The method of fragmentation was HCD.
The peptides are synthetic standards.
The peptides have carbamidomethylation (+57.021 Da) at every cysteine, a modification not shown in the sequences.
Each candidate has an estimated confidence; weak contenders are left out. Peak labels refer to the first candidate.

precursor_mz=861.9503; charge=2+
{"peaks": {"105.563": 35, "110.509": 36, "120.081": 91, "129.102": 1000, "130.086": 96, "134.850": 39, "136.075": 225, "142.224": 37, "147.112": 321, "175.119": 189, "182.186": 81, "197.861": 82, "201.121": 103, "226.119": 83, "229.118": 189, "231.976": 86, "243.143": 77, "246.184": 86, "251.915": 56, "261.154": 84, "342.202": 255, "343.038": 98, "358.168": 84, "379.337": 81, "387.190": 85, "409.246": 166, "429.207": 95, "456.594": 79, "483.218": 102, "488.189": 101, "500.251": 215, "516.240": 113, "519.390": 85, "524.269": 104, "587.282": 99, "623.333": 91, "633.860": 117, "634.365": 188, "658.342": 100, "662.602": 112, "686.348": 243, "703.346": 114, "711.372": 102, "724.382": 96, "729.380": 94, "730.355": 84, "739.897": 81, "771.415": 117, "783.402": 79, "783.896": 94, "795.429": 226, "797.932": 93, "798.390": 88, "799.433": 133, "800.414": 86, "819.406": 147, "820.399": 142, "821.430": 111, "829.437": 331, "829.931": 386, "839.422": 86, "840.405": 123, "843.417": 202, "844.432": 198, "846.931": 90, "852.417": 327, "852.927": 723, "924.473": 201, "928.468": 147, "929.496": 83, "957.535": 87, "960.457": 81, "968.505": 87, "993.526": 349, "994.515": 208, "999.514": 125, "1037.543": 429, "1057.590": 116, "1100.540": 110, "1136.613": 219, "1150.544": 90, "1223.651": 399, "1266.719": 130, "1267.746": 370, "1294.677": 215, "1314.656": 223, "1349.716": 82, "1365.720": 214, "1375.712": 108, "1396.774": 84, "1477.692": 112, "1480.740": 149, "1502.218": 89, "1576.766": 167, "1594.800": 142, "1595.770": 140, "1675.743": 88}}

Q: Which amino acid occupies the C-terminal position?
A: That is lysine (K).

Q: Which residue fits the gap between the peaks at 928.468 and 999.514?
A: Delta = 71.046; match: alanine (A) (residue mass 71.037).

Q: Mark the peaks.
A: y1 +K (147.112), y2 +V (246.184), y3 +Y (409.246), y4 +D (524.269), y5 +V (623.333), y6 +T (724.382), y7 +A (795.429), y8 +E (924.473), y9 +L (1037.543), y10 +V (1136.613), y11 +S (1223.651), y12 +A (1294.677), y13 +A (1365.720), y14 +D (1480.740), y15 +N (1594.800), b2 +KN (243.143), b3 +D (358.168), b4 +A (429.207), b5 +A (500.251), b6 +S (587.282), b7 +V (686.348), b8 +L (799.433), b9 +E (928.468), b10 +A (999.514), b11 +T (1100.540), b13 +VD (1314.656), b14 +Y (1477.692), b15 +V (1576.766), y1-H2O (129.102), y1-NH3 (130.086), b2-NH3 (226.119), b5-NH3 (483.218), b14-H2O^2 (730.355), precursor-H2O^2 (852.927), internal TV (201.121), internal VLE (342.202), imm. Y (136.075)

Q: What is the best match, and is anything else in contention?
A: KNDAASVLEATVDYVK 0.99

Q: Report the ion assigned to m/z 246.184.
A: Peak at m/z 246.184, assigned y2: the last 2 residues (VK), charge 1+.